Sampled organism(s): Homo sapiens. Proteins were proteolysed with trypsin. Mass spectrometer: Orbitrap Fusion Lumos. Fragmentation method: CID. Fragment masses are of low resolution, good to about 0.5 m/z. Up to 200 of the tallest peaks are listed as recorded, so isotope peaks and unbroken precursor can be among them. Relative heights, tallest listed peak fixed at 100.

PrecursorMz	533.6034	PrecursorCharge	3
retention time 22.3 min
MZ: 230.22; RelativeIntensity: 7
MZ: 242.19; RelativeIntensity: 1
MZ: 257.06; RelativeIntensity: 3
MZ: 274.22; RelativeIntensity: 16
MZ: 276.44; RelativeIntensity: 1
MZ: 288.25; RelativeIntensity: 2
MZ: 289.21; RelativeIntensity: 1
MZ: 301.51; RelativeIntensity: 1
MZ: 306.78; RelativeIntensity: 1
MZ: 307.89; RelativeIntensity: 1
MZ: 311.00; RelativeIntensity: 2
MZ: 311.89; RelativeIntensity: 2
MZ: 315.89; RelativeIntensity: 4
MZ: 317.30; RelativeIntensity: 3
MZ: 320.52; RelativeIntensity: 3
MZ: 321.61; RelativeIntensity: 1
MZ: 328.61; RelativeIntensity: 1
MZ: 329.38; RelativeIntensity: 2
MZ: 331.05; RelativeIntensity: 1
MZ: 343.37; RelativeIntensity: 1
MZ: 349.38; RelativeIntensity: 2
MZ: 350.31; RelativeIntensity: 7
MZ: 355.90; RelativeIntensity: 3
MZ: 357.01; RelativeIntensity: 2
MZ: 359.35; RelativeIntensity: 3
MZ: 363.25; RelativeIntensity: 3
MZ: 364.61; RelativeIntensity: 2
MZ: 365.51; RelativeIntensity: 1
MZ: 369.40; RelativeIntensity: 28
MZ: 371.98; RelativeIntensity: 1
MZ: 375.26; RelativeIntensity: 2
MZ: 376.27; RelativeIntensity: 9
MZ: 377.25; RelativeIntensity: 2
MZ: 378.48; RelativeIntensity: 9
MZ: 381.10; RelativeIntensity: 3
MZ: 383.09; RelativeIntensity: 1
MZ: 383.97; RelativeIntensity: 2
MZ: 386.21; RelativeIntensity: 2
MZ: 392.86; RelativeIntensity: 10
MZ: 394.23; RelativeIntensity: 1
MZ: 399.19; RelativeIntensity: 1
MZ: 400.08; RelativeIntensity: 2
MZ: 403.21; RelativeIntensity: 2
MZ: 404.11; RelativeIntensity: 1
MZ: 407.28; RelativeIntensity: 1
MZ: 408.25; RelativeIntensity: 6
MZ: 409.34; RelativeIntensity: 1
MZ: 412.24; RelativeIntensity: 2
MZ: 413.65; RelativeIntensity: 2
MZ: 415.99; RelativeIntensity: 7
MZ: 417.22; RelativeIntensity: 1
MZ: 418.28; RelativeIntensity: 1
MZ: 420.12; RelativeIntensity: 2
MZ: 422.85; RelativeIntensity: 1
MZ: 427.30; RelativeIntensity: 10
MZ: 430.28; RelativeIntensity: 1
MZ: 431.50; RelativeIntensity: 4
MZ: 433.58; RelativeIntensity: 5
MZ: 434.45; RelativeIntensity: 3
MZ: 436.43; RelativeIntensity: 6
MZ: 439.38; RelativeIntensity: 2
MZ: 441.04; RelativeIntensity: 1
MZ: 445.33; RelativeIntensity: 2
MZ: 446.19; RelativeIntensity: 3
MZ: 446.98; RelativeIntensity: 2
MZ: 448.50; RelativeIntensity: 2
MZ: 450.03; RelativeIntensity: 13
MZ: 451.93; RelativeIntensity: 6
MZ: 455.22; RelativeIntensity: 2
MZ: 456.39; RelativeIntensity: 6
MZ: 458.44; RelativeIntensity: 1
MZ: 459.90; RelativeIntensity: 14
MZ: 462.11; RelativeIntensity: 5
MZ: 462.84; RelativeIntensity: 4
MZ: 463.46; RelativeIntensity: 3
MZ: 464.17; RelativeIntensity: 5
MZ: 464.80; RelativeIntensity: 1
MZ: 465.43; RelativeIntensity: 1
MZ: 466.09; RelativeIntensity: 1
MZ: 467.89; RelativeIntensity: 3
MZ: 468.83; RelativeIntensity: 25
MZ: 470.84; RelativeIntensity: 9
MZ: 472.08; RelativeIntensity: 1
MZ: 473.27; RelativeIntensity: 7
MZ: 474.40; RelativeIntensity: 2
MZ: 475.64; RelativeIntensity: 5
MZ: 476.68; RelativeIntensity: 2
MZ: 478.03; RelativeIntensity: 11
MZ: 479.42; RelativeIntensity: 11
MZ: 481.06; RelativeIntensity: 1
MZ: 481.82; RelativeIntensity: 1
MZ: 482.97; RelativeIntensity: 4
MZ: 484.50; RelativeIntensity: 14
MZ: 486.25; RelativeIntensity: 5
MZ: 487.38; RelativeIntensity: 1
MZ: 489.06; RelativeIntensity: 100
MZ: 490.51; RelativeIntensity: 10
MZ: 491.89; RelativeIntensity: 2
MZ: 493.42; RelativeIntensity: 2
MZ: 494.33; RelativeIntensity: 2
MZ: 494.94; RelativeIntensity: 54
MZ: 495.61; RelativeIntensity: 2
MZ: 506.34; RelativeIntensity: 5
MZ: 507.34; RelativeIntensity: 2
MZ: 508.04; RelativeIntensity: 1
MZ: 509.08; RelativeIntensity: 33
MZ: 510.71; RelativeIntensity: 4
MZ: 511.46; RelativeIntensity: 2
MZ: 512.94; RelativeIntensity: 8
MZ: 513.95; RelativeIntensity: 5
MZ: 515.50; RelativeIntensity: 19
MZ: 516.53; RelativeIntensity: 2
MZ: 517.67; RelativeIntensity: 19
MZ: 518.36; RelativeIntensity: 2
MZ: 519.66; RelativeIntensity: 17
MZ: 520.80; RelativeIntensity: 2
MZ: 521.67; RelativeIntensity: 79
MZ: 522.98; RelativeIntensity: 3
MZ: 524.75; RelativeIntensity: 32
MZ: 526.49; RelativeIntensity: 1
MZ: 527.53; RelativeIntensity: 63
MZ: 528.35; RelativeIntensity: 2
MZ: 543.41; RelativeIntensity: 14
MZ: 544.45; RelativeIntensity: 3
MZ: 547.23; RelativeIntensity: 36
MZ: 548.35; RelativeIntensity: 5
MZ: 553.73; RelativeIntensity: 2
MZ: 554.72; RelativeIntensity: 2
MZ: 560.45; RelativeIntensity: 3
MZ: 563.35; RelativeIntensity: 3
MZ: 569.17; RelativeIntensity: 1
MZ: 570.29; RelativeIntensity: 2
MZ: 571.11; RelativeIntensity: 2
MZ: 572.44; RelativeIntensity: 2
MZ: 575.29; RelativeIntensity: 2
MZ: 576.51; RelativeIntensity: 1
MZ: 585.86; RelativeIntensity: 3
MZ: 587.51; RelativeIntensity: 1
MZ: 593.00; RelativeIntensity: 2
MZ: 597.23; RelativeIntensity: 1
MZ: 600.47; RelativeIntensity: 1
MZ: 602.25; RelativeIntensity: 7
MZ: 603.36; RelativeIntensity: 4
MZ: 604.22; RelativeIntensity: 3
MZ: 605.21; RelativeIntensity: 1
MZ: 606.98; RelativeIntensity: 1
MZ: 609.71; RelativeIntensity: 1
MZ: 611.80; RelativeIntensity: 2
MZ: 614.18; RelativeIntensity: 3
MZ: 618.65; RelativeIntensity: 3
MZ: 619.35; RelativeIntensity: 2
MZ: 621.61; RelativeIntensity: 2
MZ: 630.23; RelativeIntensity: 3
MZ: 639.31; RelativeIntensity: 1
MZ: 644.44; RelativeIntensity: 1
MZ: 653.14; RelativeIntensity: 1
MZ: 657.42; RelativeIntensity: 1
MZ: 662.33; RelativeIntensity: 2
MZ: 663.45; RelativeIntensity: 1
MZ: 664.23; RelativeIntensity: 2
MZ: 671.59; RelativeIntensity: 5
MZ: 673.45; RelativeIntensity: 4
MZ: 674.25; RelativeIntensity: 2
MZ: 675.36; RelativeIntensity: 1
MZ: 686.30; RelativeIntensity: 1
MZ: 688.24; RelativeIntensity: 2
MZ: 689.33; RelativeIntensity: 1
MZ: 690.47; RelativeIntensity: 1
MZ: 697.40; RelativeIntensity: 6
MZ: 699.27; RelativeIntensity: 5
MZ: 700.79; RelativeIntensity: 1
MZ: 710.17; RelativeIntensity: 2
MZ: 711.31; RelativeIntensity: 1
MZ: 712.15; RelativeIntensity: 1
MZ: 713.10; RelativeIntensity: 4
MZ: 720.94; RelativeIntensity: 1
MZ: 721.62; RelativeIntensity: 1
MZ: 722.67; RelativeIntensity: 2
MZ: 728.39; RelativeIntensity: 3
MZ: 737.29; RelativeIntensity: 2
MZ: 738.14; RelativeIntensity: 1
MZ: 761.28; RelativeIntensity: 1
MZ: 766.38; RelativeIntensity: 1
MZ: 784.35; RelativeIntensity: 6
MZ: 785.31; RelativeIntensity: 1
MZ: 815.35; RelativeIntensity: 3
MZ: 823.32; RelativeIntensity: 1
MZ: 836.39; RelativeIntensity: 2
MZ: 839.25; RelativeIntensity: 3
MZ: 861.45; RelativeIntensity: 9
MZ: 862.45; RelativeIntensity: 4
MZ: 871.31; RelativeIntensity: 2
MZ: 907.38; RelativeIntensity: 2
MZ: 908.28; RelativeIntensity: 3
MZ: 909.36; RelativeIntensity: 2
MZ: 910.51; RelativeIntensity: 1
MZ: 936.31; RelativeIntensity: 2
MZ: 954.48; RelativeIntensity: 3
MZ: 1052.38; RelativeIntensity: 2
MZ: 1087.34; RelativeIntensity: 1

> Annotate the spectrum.
363.25 y3+ +STR; 450.03 y4+ +S; 547.23 y5+ +P; 274.22 y5++; 728.39 y6+ +T[+79.9663]; 815.35 y7+ +S; 456.39 b2+ +[+229.1629]-II; 543.41 b3+ +S; 697.40 b5+ +PG; 784.35 b6+ +S; 392.86 b6++; 861.45 y9-H3PO4+; 519.66 y10-H2O++; 427.30 b7-H2O++; 954.48 b8-H3PO4+; 478.03 b8-H3PO4++; 517.67 b8-H2O++; 515.50 a3+; 544.45 b3+ iso1; 548.35 y5+ iso1; 785.31 b6+ iso1; 862.45 y9-H3PO4+ iso1

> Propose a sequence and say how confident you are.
{"[+229.1629]-IISPGSST[+79.9663]PSSTR": "95%"}